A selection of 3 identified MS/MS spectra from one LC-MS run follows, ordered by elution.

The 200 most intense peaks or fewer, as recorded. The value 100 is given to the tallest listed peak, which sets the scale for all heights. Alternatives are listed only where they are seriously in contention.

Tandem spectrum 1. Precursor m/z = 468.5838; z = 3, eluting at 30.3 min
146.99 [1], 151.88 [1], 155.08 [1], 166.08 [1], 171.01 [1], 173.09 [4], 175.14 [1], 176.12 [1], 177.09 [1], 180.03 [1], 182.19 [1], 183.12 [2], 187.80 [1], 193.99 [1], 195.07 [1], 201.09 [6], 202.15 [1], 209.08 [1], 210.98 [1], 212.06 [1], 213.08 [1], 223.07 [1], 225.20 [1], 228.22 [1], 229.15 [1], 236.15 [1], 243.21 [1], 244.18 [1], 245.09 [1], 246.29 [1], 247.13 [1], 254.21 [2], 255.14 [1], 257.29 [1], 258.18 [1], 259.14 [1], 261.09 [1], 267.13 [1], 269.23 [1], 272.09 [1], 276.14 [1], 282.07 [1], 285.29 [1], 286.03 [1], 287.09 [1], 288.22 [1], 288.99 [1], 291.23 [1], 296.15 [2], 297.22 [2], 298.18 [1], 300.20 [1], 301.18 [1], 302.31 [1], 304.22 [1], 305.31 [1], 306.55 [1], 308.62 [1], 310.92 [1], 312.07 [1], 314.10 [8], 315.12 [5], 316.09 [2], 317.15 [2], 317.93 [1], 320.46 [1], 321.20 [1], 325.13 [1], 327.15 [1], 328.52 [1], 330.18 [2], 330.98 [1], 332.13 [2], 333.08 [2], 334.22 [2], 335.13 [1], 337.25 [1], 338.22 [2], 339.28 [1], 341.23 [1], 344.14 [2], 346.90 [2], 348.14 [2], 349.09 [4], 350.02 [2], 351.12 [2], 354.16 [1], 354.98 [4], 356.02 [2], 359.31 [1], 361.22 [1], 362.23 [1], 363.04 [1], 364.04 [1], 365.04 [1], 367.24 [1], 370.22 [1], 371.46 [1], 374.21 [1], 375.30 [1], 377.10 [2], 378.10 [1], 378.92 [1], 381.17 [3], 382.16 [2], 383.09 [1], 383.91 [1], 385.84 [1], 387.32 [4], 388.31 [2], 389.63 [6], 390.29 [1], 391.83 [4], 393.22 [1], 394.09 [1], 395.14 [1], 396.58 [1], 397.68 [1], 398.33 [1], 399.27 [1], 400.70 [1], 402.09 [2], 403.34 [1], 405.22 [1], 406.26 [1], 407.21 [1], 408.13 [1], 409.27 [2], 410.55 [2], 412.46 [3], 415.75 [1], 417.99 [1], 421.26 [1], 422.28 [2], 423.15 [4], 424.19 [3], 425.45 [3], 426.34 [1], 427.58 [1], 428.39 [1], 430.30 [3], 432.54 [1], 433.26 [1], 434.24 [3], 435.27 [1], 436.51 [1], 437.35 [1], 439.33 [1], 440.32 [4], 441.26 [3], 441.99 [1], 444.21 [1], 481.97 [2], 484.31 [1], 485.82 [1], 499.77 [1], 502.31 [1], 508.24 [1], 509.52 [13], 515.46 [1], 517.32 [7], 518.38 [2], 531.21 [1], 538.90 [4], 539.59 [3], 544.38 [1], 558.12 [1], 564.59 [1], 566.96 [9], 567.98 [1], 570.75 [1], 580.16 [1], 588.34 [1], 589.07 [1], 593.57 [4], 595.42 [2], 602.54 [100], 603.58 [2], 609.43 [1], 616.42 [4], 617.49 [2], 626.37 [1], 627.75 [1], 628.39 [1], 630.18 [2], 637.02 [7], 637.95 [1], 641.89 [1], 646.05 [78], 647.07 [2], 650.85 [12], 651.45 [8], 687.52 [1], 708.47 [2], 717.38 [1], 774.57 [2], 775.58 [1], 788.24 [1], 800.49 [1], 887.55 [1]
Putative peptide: LSADDKSAVEAAVK (99%)
Precursor error: -0.6 ppm; Intensity explained: 46%; Bonds covered: 7 of 13; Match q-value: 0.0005; Species: Trypanosoma cruzi
Interpreted peaks: 173.09: a2, 201.09: b2, 387.32: b4, 509.52: y10^2, 517.32: y5, 518.38: y5 isotope, 566.96: y11^2, 602.54: y12^2, 616.42: y6, 617.49: y6 isotope, 646.05: y13^2, 774.57: y8, 775.58: y8 isotope

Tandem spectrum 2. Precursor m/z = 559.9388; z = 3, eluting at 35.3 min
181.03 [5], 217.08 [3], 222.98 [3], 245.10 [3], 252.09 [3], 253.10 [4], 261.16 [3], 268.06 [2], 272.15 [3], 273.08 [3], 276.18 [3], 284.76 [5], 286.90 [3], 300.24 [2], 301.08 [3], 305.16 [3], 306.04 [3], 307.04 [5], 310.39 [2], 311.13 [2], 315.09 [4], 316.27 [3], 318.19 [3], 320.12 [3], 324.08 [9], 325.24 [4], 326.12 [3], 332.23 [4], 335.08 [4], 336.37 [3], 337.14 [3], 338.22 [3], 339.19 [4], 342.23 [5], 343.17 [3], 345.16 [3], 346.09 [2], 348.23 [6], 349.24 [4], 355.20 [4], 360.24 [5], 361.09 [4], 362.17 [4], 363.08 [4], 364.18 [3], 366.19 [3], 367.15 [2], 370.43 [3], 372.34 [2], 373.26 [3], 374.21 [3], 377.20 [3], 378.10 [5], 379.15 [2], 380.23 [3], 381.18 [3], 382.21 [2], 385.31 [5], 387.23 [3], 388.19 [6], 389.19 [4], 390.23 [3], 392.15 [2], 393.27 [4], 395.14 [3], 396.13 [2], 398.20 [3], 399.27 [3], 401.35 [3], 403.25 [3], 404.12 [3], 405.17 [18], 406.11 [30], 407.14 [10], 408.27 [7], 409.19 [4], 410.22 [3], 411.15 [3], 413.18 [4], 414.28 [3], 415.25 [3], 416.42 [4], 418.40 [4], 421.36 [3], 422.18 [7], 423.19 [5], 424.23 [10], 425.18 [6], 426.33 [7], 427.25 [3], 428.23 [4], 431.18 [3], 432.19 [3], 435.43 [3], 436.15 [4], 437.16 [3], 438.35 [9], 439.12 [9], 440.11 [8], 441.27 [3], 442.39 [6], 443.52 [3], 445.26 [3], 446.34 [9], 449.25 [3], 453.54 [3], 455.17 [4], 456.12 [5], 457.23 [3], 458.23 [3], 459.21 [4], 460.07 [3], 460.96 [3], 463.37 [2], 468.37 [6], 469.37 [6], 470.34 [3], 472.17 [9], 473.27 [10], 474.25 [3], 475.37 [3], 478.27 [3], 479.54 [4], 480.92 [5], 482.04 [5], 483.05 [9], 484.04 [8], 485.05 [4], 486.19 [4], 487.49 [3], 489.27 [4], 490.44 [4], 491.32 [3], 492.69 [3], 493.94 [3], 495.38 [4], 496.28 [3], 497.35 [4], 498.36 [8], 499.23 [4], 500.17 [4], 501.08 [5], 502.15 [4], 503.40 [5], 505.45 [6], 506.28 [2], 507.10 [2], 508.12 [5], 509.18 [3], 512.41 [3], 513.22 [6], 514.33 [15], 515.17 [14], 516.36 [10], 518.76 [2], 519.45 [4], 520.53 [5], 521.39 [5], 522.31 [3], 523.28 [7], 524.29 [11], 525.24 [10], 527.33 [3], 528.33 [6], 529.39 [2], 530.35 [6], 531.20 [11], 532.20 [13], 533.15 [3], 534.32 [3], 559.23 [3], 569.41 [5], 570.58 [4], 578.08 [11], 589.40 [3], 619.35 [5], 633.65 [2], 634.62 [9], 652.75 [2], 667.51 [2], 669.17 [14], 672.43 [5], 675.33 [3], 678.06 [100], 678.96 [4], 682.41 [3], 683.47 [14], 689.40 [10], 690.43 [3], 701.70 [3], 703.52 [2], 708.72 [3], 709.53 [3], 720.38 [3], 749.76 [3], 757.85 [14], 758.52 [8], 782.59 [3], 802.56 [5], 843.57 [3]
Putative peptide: YC(+57.02)SINTHLGIEQSR (98%)
Precursor error: +0.3 ppm; Intensity explained: 16%; Bonds covered: 5 of 13; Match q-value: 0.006
Interpreted peaks: 324.08: b2, 524.29: b4, 578.08: y10^2, 634.62: y11^2, 678.06: y12^2, 689.40: y6, 690.43: y6 isotope, 757.85: y13^2

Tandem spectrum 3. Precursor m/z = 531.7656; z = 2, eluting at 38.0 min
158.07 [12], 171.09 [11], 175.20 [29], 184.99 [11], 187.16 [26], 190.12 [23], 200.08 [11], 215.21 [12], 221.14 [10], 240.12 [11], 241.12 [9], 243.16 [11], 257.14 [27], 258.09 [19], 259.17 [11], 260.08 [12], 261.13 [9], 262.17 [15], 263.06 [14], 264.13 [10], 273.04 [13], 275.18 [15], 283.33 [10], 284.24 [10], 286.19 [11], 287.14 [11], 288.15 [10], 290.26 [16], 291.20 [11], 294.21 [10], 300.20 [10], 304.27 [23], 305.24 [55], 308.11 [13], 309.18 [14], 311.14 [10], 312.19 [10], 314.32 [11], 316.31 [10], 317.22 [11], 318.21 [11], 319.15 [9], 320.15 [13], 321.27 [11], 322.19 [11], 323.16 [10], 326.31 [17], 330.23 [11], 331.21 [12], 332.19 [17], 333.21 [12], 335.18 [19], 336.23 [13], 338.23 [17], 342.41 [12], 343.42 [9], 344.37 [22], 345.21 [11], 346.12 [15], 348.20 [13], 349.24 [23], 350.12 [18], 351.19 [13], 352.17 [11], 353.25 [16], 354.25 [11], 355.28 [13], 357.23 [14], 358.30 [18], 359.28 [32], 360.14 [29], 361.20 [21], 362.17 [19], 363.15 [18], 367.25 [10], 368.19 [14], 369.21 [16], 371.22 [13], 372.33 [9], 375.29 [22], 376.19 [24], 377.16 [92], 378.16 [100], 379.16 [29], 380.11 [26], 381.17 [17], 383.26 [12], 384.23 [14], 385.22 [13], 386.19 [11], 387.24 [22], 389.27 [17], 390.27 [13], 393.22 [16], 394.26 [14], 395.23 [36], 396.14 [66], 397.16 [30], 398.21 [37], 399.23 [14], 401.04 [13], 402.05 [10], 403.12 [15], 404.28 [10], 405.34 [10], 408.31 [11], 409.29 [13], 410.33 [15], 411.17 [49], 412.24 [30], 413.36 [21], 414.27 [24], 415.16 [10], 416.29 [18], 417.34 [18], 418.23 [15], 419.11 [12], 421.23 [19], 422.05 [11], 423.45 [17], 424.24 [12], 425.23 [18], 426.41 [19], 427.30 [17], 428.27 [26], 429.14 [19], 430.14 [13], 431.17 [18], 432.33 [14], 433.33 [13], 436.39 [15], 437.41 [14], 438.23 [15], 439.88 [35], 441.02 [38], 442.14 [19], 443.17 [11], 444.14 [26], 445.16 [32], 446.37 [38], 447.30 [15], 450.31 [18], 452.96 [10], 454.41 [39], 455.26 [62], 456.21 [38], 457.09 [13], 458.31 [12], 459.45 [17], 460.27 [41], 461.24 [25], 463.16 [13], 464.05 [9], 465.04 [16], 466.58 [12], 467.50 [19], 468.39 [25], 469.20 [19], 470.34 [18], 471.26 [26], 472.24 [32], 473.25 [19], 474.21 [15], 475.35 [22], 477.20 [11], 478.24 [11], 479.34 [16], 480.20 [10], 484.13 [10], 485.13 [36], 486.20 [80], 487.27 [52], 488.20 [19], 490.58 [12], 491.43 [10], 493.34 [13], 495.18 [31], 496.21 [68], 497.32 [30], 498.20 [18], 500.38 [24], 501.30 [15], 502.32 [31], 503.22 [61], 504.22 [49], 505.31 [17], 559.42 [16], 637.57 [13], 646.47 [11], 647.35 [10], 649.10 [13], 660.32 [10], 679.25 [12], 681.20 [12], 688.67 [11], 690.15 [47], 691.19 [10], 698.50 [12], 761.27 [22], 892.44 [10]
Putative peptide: IGMDSVAVDR (90%)
Precursor error: -0.8 ppm; Intensity explained: 4%; Bonds covered: 6 of 9; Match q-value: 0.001; Species: Trypanosoma cruzi
Interpreted peaks: 171.09: b2, 175.20: y1, 290.26: y2, 389.27: y3 or a4, 460.27: y4, 559.42: y5, 761.27: y7, 892.44: y8

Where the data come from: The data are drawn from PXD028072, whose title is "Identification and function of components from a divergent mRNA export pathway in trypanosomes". The sample material stems from Trypanosoma cruzi Dm28c. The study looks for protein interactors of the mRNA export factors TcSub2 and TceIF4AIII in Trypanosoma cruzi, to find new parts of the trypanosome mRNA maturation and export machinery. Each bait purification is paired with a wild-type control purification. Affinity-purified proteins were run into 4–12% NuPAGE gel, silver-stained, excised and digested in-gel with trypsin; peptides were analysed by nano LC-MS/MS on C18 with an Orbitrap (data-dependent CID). The sample: strain: Dm28c; genotype: wild type. The protease here was trypsin. Mass spectrometer used: LTQ Orbitrap XL ETD. Expect fragment mass errors of up to 0.5 m/z.